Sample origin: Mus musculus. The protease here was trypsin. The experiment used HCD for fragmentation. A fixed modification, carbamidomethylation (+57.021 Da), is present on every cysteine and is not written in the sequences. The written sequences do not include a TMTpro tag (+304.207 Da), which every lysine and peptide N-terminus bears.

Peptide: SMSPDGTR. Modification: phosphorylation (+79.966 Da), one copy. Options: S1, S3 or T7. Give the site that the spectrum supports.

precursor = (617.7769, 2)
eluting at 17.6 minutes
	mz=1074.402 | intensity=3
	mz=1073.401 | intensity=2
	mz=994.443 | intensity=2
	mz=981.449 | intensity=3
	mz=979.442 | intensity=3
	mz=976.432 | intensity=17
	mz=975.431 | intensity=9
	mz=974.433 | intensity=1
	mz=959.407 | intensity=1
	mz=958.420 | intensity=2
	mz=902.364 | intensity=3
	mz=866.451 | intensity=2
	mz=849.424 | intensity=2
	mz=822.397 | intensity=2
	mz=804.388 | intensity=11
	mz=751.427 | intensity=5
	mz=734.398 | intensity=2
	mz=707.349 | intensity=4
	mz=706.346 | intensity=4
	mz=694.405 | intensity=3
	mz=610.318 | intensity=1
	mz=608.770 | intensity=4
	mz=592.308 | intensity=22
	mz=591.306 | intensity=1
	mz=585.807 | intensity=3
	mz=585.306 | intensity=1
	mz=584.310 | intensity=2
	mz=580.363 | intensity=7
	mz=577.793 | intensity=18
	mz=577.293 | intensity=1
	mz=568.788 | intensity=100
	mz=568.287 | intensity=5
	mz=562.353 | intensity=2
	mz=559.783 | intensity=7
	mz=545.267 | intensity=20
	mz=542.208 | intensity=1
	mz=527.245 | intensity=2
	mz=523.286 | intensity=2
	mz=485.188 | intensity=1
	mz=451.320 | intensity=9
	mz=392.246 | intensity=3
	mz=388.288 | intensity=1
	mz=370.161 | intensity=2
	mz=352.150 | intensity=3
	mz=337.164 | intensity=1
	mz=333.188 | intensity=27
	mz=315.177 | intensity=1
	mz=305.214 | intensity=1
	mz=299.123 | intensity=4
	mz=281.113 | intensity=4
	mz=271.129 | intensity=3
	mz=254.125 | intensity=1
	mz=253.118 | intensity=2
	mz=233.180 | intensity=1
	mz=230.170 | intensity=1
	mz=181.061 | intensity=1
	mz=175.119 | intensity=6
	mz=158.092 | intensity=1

Supporting ion data: b1 at 392.246 and b2 at 523.286. Fit: S3, not S1. With the modification on S3 there is a fit to y3 at 333.188, y5 at 545.267 and b5 at 902.364; with it on T7 there is not. Modification site S3, peptide SMS[Phospho]PDGTR.

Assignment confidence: confident, 98%
Fragment annotation: [(158.092, "y1-NH3"), (175.119, "y1"), (305.214, "cleaved tag"), (315.177, "y3-H2O"), (333.188, "y3"), (392.246, "b1"), (523.286, "b2"), (545.267, "y5"), (568.788, "prec-H3PO4++"), (592.308, "b3-H3PO4"), (608.770, "prec-H2O++"), (804.388, "b5-H3PO4"), (902.364, "b5")]